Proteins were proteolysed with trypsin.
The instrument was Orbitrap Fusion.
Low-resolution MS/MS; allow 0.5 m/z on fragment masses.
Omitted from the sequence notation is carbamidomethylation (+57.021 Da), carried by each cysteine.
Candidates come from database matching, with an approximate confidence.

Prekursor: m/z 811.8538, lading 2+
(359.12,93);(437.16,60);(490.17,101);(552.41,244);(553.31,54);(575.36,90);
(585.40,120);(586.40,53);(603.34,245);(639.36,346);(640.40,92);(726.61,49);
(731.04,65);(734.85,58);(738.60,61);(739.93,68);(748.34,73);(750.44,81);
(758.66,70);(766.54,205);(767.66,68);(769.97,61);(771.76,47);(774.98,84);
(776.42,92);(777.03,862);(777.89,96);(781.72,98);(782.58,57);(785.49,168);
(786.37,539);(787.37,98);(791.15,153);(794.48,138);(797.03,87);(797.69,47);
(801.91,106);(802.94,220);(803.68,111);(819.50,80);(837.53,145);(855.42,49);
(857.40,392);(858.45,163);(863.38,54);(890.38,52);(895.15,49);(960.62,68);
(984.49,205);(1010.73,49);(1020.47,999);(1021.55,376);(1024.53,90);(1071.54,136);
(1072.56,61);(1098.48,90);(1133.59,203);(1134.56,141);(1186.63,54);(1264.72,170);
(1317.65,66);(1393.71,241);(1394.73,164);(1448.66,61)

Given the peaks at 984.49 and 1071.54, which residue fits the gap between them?
Taking the difference yields 87.05, in agreement with serine (S), residue mass 87.03.

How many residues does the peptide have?
It contains 13 residues.

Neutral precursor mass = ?
1621.693 Da, calculated as (m/z − 1.00728) × 2.

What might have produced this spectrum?
TQEMIYAFSDMMR
Confidence in the match: very strong, 99%
Runners-up: n/a

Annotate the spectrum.
359.12 = b3, 437.16 = y3, 490.17 = b4, 552.41 = y4, 553.31 = y4 iso1, 575.36 = a5, 585.40 = b5-18, 603.34 = b5, 639.36 = y5, 640.40 = y5 iso1, 748.34 = b6-18, 766.54 = b6, 767.66 = b6 iso1, 786.37 = y6, 787.37 = y6 iso1, 802.94 = precursor-18(2+), 819.50 = b7-18, 837.53 = b7, 857.40 = y7, 858.45 = y7 iso1, 984.49 = b8, 1020.47 = y8, 1021.55 = y8 iso1, 1071.54 = b9, 1072.56 = b9 iso1, 1133.59 = y9, 1134.56 = y9 iso1, 1186.63 = b10, 1264.72 = y10, 1317.65 = b11, 1393.71 = y11, 1394.73 = y11 iso1, 1448.66 = b12

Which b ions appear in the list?
b3, b4, b5, b6, b7, b8, b9, b10, b11 and b12.

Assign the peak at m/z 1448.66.
Peak at m/z 1448.66, assigned b12: the first 12 residues (TQEMIYAFSDMM), charge 1+.

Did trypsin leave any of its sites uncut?
No.